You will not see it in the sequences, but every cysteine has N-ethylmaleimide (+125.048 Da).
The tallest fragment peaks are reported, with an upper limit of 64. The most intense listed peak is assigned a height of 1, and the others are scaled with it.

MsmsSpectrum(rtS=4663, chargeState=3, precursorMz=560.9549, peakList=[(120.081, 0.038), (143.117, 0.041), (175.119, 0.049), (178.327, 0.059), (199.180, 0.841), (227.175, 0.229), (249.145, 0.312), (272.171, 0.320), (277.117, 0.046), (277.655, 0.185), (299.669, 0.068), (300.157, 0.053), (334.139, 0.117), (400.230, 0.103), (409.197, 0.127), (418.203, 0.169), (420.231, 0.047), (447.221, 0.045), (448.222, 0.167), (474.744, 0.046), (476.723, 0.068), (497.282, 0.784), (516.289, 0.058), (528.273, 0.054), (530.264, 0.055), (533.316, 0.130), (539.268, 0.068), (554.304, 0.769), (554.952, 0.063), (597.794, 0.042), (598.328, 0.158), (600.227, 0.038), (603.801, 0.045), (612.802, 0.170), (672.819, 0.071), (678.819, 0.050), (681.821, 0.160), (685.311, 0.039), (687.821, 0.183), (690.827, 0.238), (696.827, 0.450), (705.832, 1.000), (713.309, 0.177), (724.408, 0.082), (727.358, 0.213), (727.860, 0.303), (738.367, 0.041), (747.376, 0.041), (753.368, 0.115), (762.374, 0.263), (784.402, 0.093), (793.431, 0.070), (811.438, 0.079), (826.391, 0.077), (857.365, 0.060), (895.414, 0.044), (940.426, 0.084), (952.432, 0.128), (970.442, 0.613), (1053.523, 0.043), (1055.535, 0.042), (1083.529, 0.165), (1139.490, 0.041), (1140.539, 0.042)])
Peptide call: LLGEFELSGITPQPR with an aluminium ion in place of three protons (+23.958 Da); the site is not settled - 0.90
Observed mass: 1679.843 Da
Ions assigned: 175.119 [y1+], 272.171 [y2+], 400.230 [y3+], 497.282 [y4+], 249.145 [y4++], 598.328 [y5+], 299.669 [y5++], 227.175 [b2+], 713.309 [b6+], 826.391 [b7+], 970.442 [b9+], 1083.529 [b10+], 690.827 [y12-NH3++], 895.414 [b8-H2O+], 952.432 [b9-H2O+], 199.180 [a2+], 685.311 [a6+], 1055.535 [a10+], 554.952 [precursor-H2O+++], 277.117 [internal FE], 120.081 [immonium F]

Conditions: Species in the dataset: Yarrowia lipolytica and Rhodotorula toruloides. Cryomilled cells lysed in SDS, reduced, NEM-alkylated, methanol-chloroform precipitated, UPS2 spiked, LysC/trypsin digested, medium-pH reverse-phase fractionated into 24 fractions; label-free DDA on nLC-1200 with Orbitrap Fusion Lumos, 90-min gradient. Experimental condition: strain: IFO0880; material: cells; method: label-free data-dependent acquisition, Orbitrap Fusion Lumos. The digesting enzyme was trypsin. For these spectra the fragmentation method was HCD.